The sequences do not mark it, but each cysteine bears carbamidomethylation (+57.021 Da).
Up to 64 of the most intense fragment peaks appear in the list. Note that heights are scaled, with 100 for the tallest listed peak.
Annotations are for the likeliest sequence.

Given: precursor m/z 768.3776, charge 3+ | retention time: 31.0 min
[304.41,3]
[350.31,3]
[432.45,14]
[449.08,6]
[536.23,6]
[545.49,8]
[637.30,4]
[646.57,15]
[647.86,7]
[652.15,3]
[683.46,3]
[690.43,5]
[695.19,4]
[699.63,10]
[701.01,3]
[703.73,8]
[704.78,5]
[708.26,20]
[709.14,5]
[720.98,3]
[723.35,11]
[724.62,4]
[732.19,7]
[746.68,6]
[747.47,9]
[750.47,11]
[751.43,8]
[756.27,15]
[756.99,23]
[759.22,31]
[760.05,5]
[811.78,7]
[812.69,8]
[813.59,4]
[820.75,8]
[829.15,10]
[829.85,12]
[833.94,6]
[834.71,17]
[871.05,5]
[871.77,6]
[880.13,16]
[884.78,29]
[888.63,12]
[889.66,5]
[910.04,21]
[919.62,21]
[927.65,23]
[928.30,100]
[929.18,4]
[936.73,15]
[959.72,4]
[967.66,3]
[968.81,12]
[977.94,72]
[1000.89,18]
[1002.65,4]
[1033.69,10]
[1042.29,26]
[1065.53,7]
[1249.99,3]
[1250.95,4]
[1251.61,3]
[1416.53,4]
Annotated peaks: y2 = 304.41 | y3 = 432.45 | y4 = 545.49 | y5 = 646.57 | y7 = 888.63 | y15^2 = 884.78 | y16^2 = 928.30 | y17^2 = 977.94 | y18^2 = 1042.29 | b3 = 350.31 | b5 = 536.23 | b6 = 637.30 | b7 = 750.47 | b13^2 = 708.26 | b15^2 = 829.85 | b16^2 = 880.13 | b17^2 = 936.73 | b18^2 = 1000.89 | y17-H2O^2 = 968.81 | b13-H2O^2 = 699.63 | b14-H2O^2 = 756.27 | b17-H2O^2 = 927.65 | y7 iso1 = 889.66
Top candidate: GYEVSTINDHGEIIETLQER
Chance of being right: 0.99
Competing matches: none found
Modified residues: none; Mass error: +1.4 ppm; Share of listed intensity explained: 59%; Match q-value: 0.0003; From protein: DNA-directed RNA polymerase subunit beta' (rpoC, A0A5D0WIR9); Species: Acetobacterium wieringae

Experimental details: Species listed for the study: Acetobacterium wieringae and Anaerotignum neopropionicum DSM 3847. Sample details: strain: Acetobacterium wieringae strain JM + Anaerotignum neopropionicum DSM 3847; material: cell pellet; treatment: carbon monoxide with 20 mM acetate; medium: basal medium with 1 mM formate, 0.1 g/L yeast extract, 20 mM acetate, CO/N2/CO2 (50:30:20) headspace; time: day 4; extract: SDS lysate, in-gel trypsin digest; fraction: gel slice 1. Enzymatic digestion was performed using trypsin. Instrument: LTQ Orbitrap, CID. MS2 resolution: low (0.5 m/z tolerance).